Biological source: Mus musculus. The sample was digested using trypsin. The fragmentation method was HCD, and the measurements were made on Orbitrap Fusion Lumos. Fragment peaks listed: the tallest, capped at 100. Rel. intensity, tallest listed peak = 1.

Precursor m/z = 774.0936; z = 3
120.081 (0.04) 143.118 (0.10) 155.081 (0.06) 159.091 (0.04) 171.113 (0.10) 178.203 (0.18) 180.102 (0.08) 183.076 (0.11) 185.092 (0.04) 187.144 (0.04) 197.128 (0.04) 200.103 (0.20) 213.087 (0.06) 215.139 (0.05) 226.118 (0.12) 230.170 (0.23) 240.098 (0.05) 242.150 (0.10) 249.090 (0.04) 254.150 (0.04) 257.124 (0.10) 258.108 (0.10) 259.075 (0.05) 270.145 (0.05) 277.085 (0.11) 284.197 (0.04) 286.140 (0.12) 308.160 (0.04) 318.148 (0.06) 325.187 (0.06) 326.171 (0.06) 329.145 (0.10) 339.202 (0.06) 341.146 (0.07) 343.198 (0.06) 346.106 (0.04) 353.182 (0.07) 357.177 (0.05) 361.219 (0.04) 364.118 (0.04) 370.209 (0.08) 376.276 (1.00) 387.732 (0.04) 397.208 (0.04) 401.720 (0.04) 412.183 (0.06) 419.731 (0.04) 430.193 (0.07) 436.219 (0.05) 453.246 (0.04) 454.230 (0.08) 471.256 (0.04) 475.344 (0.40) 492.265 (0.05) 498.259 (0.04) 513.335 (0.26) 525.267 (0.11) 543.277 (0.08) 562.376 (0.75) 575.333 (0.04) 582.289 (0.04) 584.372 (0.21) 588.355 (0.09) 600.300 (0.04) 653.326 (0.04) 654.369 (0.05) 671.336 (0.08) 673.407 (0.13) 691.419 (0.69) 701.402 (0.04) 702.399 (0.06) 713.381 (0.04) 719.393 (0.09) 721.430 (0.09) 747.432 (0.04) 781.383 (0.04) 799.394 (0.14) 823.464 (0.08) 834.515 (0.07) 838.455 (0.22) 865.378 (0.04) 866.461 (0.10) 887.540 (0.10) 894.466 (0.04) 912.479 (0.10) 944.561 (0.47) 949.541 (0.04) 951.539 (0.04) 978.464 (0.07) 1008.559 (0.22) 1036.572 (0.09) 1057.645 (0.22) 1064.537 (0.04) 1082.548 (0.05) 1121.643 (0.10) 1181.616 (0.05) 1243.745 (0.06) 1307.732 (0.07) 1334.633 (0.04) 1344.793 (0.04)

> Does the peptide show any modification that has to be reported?
Affirmative: oxidation on M15 and a TMT 6/10/11-plex tag on K19.

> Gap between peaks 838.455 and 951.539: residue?
Subtraction gives 113.084, which matches the residue mass of leucine or isoleucine (L/I) (113.084).

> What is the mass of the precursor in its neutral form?
Subtract 1.00728 from the m/z and multiply the result by 3: 2319.259 Da.

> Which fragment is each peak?
143.118: internal LG-CO
171.113: internal LG
183.076: b2-NH3
187.144: internal TL-CO
197.128: internal TL-H2O
200.103: b2
215.139: internal TL
230.170: cleaved tag
240.098: internal QE-H2O
242.150: internal LQ
249.090: internal M(+15.99)E-CO
257.124: internal QQ
258.108: internal QE
259.075: internal M(+15.99)E-H2O
277.085: internal M(+15.99)E
284.197: internal LGL
318.148: internal GLM(+15.99)
325.187: internal TLQ-H2O
329.145: b3
343.198: internal TLQ
346.106: internal M(+15.99)ES-H2O
364.118: internal M(+15.99)ES
370.209: internal LQQ
376.276: y1
387.732: y5-CH4SO(2+)
412.183: b4-H2O
419.731: y5(2+)
430.193: b4
471.256: internal TLQQ
475.344: y2
525.267: b5-H2O
543.277: b5
562.376: y3
653.326: b6-H2O
671.336: b6
673.407: y4-H2O
691.419: y4
781.383: b7-H2O
799.394: b7
838.455: y5
887.540: y6-CH4SO
894.466: b8-H2O
912.479: b8
944.561: y7-CH4SO
951.539: y6
1008.559: y7
1057.645: y8-CH4SO
1082.548: b10-H2O
1121.643: y8
1181.616: b11-H2O
1243.745: y10-CH4SO
1344.793: y11-CH4SO

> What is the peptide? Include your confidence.
- AQETLQQLTSVLGLM(+15.99)ESVK(+229.16)	99%

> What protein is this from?
Perilipin-3 (Plin3, Q9DBG5), residues 269 to 287.

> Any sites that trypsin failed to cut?
No site was missed.

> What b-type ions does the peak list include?
b2, b3, b4, b5, b6, b7 and b8.